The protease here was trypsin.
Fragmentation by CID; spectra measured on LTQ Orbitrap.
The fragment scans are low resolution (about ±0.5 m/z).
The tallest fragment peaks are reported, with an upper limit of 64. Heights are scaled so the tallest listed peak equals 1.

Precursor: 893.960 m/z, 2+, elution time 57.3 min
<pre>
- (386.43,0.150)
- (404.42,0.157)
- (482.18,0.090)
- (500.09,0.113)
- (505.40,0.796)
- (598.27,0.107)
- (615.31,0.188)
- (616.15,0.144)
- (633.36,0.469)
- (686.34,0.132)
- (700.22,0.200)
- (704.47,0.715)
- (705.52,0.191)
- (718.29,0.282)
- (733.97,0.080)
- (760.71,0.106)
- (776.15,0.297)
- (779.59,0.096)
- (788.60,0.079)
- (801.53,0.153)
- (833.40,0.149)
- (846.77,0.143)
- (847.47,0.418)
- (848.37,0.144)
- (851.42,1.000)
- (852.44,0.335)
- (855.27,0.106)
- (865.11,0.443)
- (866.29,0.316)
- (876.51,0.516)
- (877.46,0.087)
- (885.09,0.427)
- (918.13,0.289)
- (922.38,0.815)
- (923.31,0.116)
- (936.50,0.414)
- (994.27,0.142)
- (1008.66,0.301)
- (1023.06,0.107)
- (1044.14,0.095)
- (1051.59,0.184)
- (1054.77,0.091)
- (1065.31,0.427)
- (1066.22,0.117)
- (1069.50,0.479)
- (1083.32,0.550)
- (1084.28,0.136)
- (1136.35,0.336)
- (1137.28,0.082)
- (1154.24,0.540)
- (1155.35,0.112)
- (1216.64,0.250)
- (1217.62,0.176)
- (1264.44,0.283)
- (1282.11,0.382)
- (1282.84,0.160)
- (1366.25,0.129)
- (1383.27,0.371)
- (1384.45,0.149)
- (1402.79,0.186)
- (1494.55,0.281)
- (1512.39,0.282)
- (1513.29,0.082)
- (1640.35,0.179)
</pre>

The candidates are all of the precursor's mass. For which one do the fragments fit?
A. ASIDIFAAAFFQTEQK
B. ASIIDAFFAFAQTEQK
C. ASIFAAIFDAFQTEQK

Pick B, ASIIDAFFAFAQTEQK.

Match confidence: 99%
Fragment matches: 482.18 (b5-H2O) | 500.09 (b5) | 505.40 (y4) | 615.31 (y5-H2O) | 633.36 (y5) | 686.34 (y6-H2O) | 700.22 (b7-H2O) | 704.47 (y6) | 705.52 (y6 iso1) | 718.29 (b7) | 833.40 (y7-H2O) | 851.42 (y7) | 852.44 (y7 iso1) | 885.09 (precursor-H2O^2) | 922.38 (y8) | 923.31 (y8 iso1) | 936.50 (b9) | 1069.50 (y9) | 1083.32 (b10) | 1084.28 (b10 iso1) | 1216.64 (y10) | 1217.62 (y10 iso1) | 1264.44 (b12-H2O) | 1402.79 (y12) | 1494.55 (b14-H2O)